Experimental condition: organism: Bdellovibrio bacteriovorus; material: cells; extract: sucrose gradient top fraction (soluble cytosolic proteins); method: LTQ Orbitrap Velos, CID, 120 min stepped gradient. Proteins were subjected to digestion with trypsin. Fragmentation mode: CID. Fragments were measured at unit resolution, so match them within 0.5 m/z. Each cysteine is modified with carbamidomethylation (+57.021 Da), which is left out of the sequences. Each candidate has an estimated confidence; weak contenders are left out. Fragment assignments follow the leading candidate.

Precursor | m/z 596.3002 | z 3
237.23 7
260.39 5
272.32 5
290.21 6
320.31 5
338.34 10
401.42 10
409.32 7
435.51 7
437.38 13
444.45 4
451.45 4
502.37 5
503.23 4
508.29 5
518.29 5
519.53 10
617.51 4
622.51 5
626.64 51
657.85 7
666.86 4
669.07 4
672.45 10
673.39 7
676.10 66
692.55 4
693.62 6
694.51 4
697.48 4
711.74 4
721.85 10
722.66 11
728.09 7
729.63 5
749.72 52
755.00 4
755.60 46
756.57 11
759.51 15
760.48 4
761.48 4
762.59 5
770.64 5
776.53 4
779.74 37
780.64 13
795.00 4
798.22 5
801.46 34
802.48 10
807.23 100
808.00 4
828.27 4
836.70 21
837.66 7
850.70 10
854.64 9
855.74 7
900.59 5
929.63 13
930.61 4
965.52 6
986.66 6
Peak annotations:
- y7, 801.46
- y7 2+, 401.42
- y8 +V, 900.59
- y9 2+ +H, 519.53
- y11 2+ +TL, 626.64
- y12 2+ +V, 676.10
- y13 2+ +F, 749.72
- y14 2+ +D, 807.23
- y15 2+ +S, 850.70
- b3 +SSD, 290.21
- b4 +F, 437.38
- b8 2+, 444.45
- b9 +V, 986.66
- b5-H2O, 518.29
- y7 isotope, 802.48
Putative IDs:
#1 SSDFVTLHVPETPETK (confident)
Mods: none | Molecular formula: C79H123N19O28 | Calculated mass: 1785.8785 Da | Intensity explained: 49% | Cleavages seen: 8 of 15 | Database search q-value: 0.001 | Taxon: Bdellovibrio bacteriovorus | Stretches of unproven order: T6-L7, P10-K16